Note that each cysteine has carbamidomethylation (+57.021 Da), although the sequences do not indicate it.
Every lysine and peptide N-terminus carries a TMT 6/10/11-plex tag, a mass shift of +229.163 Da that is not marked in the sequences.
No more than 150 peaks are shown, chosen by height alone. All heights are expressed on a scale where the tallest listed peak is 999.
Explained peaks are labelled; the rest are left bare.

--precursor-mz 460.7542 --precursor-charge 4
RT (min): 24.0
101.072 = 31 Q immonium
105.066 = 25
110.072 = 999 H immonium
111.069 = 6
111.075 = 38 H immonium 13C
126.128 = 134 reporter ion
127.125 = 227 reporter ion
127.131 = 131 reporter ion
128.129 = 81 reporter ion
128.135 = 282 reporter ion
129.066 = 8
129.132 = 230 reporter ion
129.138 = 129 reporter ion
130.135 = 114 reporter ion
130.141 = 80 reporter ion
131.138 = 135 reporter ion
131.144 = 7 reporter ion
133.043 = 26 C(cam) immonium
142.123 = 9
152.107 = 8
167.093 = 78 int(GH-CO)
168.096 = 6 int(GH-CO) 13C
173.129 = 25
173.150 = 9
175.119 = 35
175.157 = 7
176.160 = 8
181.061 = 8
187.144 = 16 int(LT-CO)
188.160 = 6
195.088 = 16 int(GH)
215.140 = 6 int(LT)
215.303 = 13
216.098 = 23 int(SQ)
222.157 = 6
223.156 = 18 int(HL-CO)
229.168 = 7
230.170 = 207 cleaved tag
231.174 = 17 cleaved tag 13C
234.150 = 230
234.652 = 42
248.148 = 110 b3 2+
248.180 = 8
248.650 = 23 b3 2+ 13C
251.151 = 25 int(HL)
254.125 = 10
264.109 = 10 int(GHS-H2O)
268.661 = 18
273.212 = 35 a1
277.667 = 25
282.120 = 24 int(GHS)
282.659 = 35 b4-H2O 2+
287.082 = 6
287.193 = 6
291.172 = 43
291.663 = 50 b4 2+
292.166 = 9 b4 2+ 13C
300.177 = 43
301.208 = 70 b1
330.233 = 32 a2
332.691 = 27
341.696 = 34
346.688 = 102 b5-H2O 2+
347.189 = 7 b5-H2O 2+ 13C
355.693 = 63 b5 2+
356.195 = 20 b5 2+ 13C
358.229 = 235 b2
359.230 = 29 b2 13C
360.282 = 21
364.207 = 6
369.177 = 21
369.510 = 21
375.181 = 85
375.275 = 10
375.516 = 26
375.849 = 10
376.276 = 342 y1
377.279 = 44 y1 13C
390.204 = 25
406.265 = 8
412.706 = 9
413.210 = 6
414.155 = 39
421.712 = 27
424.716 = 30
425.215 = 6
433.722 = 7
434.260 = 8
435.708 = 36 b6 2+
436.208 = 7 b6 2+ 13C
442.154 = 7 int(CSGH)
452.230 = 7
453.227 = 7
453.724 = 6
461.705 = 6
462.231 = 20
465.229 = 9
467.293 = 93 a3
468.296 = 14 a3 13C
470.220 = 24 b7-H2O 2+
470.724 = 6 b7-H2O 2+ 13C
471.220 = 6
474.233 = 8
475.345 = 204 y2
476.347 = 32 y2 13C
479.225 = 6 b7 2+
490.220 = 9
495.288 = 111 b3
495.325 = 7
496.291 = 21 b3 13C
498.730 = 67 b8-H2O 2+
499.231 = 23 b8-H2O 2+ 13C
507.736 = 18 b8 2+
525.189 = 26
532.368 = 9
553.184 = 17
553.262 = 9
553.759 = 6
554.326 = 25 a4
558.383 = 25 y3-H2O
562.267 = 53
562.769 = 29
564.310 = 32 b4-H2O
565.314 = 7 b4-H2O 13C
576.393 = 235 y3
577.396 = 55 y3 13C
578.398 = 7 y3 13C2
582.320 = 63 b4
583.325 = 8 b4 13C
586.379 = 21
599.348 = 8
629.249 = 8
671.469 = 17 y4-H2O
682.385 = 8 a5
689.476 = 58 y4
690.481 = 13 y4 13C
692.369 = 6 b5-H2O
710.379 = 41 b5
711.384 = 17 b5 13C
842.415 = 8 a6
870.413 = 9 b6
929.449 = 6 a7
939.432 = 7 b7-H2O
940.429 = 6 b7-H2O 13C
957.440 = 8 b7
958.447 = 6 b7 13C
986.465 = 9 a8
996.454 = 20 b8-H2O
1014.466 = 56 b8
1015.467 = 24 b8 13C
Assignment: AGHSQCSGHLTVK
Confidence: 99%
Next best: none
Modifications: only the fixed ones
Monoisotopic mass: 1838.9827 Da
Precursor mass error: +2.7 ppm
Share of listed intensity explained: 81%
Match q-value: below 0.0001
Organism: Mus musculus
Observed mass: 1838.988 Da

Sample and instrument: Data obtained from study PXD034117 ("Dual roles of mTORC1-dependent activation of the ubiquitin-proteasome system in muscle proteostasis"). Derived from Mus musculus. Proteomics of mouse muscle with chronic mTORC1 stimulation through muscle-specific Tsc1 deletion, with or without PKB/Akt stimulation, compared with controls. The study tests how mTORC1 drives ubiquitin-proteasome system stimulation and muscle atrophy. For digestion, trypsin was used. Instrument | Q Exactive HF.